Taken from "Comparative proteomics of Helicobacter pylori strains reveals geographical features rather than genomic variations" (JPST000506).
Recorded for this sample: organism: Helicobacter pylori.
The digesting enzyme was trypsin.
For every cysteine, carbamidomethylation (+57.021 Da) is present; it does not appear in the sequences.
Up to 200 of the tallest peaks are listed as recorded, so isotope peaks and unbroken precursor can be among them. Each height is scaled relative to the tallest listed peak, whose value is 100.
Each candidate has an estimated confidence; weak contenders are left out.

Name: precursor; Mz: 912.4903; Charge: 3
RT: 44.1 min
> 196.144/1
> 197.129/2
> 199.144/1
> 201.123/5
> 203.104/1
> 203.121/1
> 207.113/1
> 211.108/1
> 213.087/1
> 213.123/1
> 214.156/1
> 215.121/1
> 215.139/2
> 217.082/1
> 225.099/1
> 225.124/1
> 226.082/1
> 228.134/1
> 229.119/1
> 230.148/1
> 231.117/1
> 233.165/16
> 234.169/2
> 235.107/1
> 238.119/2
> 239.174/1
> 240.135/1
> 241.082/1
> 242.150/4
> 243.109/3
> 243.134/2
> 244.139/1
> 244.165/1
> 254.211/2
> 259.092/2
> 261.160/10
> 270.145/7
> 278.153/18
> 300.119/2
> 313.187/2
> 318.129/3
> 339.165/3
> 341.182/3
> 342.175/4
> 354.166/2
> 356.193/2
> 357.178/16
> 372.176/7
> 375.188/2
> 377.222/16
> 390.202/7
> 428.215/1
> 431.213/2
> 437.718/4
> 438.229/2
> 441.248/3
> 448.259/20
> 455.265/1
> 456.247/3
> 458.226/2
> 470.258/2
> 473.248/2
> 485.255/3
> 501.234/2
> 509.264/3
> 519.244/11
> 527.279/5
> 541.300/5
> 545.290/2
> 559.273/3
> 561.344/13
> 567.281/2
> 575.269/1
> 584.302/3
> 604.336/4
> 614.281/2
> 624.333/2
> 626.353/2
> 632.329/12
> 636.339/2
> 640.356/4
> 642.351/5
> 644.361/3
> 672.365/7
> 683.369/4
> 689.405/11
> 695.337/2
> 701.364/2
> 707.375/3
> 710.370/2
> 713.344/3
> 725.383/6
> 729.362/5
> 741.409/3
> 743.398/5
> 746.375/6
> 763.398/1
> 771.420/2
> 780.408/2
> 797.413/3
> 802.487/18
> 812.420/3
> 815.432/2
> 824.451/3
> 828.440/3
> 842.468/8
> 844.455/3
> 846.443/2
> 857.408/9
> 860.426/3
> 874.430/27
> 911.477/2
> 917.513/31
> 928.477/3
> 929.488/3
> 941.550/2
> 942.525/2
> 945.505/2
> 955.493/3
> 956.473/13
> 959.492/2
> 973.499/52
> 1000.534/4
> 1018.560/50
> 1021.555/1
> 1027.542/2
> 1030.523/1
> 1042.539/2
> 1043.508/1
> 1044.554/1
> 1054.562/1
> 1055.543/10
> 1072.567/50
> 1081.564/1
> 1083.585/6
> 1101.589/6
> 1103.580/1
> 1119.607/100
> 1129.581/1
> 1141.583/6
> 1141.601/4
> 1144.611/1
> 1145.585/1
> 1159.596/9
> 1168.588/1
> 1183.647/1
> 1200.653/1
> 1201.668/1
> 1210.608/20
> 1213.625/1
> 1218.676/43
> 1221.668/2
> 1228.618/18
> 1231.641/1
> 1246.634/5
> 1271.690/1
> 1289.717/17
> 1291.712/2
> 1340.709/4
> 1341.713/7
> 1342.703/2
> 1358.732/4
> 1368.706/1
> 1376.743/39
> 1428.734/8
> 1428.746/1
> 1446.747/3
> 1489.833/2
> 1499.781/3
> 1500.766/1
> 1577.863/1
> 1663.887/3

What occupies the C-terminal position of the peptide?
Lysine, symbol K.

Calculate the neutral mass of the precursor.
In daltons, 2734.449, from (m/z − 1.00728) × 3.

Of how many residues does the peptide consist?
25 residues long.

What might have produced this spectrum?
1. FLEELNQVVSSISAVTTDLQLAVMK (confidence 0.99)

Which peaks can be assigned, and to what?
278.153 y2+, 377.222 y3+, 448.259 y4+, 561.344 y5+, 689.405 y6+, 802.487 y7+, 917.513 y8+, 1018.560 y9+, 1119.607 y10+, 1218.676 y11+, 1289.717 y12+, 1376.743 y13+, 1489.833 y14+, 1663.887 y16+, 261.160 b2+, 390.202 b3+, 519.244 b4+, 632.329 b5+, 746.375 b6+, 874.430 b7+, 973.499 b8+, 1072.567 b9+, 1159.596 b10+, 1246.634 b11+, 1446.747 b13+, 1101.589 y10-H2O+, 1358.732 y13-H2O+, 501.234 b4-H2O+, 857.408 b7-NH3+, 955.493 b8-H2O+, 956.473 b8-NH3+, 1054.562 b9-H2O+, 1055.543 b9-NH3+, 1141.583 b10-H2O+, 1228.618 b11-H2O+, 1341.713 b12-H2O+, 1428.734 b13-H2O+, 1499.781 b14-H2O+, 233.165 a2+, 604.336 a5+, 945.505 a8+, 199.144 internal VV, 201.123 internal SI, 203.104 internal TT, 203.121 internal VM-CO, 214.156 internal LQ-CO, 215.139 internal LE-CO, 217.082 internal TD, 225.124 internal LE-H2O, 228.134 internal LN, 229.119 internal DL, 231.117 internal VM, 241.082 internal EE-H2O, 242.150 internal LQ, 243.109 internal NQ, 243.134 internal LE, 259.092 internal EE, 300.119 internal TTD-H2O, 313.187 internal QLA, 318.129 internal TTD, 339.165 internal ELN-H2O, 342.175 internal NQV, 354.166 internal LEE-H2O, 356.193 internal LNQ, 357.178 internal ELN, 372.176 internal LEE, 375.188 internal SSIS, 431.213 internal TTDL, 441.248 internal NQVV, 455.265 internal LNQV, 458.226 internal TDLQ, 470.258 internal DLQL, 234.169 a2+ iso1, 244.139 internal LE iso1

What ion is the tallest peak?
m/z 1119.607 corresponds to y10+, i.e. the last 10 residues (TTDLQLAVMK), charge 1+.

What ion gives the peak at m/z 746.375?
The ion observed at m/z 746.375 is b6+. It represents the first 6 residues (FLEELN), charge 1+.

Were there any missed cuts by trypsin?
There are none.

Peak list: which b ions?
b2, b3, b4, b5, b6, b7, b8, b9, b10, b11 and b13.